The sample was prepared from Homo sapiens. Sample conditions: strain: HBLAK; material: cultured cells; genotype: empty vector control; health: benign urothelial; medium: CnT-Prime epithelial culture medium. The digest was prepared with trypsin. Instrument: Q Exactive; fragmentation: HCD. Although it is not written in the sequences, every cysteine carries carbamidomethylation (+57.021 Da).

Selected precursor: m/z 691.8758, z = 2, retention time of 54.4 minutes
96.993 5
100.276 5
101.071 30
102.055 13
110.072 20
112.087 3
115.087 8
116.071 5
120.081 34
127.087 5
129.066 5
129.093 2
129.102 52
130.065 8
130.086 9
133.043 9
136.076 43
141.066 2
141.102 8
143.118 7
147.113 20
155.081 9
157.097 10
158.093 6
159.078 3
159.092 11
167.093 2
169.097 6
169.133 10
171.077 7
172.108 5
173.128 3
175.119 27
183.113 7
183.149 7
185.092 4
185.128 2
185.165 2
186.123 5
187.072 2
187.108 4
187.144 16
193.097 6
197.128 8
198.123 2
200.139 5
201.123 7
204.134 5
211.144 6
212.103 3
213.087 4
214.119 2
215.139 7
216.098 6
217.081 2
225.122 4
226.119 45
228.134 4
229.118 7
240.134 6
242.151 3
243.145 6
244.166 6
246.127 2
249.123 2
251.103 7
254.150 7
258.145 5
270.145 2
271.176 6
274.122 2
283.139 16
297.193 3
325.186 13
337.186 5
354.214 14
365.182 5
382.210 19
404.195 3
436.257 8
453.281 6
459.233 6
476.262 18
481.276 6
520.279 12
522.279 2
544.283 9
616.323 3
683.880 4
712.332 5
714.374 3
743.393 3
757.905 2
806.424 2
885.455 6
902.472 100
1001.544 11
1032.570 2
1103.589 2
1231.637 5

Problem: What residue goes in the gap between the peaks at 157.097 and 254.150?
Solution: The residue mass of proline (P) is 97.053, which matches the gap of 97.053.

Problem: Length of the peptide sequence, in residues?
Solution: Number of residues: 13.

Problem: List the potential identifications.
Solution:
1. VGPQVPLSEPGFR | confident, 99%

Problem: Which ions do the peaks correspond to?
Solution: 101.071: imm Q | 102.055: imm E | 112.087: imm R-NH3 | 120.081: imm F | 129.102: a2 | 157.097: b2 | 158.093: y1-NH3 | 175.119: y1 | 254.150: b3 | 283.139: internal GPQ | 325.186: internal PQV | 354.214: a4 | 365.182: b4-NH3 | 382.210: b4 | 453.281: a5 | 459.233: y4-NH3 | 476.262: y4 | 481.276: b5 | 885.455: y8-NH3 | 902.472: y8 | 1001.544: y9

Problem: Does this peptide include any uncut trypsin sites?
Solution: No.

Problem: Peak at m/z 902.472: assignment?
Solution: That's y8 at m/z 902.472, in other words the last 8 residues (PLSEPGFR), charge 1+.

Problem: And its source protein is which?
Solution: Epidermal growth factor receptor kinase substrate 8-like protein 2 (EPS8L2, Q9H6S3), residues 224 to 236.